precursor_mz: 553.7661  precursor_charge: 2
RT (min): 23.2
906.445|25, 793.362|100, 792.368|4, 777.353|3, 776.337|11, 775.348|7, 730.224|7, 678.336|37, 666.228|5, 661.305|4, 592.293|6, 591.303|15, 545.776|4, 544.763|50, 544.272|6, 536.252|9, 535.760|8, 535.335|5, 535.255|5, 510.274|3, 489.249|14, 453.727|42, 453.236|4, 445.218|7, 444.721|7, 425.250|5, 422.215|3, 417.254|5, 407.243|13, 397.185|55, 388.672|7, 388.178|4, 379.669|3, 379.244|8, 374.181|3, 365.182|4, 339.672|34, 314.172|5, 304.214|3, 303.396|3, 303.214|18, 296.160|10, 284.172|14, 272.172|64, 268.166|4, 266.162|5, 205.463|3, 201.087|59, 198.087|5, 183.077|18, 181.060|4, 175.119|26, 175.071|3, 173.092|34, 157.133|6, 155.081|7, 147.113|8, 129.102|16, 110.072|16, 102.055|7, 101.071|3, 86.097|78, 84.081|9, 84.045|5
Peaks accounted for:
y(1)	175.12
y(2)	303.21
y(3)	417.25
y(4)	591.30
y(5)	678.34
y(5)++	339.67
y(6)	793.36
y(6)++	397.19
y(7)	906.45
y(7)++	453.73
y(8)++	489.25
b(2)	201.09
b(3)	314.17
y(5)-NH3	661.31
y(6)-H2O	775.35
y(6)-NH3	776.34
y(6)-H2O++	388.18
y(6)-NH3++	388.67
y(7)-H2O++	444.72
y(7)-NH3++	445.22
b(2)-H2O	183.08
a(1)	102.06
a(2)	173.09
p-H2O++	544.76
imm. E-H2O	84.05
imm. K-NH3	84.08
imm. L/I	86.10
Possible identities: {"EALN(deam)SC(pam)NKR": "99%"}
Molecular formula: C43H75N15O17S
Bond coverage: 8 of 8
Protein match: Nucleolin (NCL, P19338)
Location: 538-546
Species: Homo sapiens
Measured neutral mass: 1105.518 Da
Stretches of unproven order: none

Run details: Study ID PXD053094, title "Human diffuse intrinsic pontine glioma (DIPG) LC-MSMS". Sample organism: Homo sapiens. Enzymatic digestion was performed using trypsin. Instrument used: Q Exactive HF. Fragmentation used: HCD.